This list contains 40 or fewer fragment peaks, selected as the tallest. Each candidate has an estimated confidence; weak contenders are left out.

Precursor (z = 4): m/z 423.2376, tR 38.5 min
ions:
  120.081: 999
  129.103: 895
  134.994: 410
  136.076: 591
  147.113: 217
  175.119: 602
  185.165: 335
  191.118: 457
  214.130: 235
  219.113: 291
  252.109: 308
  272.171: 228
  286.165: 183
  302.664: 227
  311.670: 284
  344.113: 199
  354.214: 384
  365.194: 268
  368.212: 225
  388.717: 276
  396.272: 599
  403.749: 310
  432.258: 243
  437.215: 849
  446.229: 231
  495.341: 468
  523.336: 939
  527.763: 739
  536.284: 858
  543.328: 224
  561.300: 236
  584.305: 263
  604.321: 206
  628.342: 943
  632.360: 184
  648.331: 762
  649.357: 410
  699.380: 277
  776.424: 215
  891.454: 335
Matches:
1. RGPLVIYDKSEGISR, 99%
Formula: C74H124N22O23; Mass error: +0.2 ppm; Matched intensity: 36%; Bonds covered: 9 of 14; Taxon: Ectocarpus siliculosus; Observed mass: 1688.921 Da; Order not shown by the fragments: R1-G2, P3-V5, G12-S14
Marked peaks:
b_5 523.34
y_6 648.33
y_9++ 527.76
y_1 175.12
immonium Y 136.08
a_5 495.34
y_8 891.45
y_7++ 388.72
y_10++ 584.31
y_4 432.26
y_5 561.30
b_2 214.13
y_8++ 446.23
y_7 776.42

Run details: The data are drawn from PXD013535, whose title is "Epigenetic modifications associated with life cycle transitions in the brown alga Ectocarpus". Taxonomy: Ectocarpus siliculosus. The sample: strain: Ec32; material: histones from isolated nuclei; extract: acid-extracted histones, SDS-PAGE gel band, protease digest. Digested with trypsin. Mass spectrometer: Q Exactive HF-X. Fragmentation method: HCD.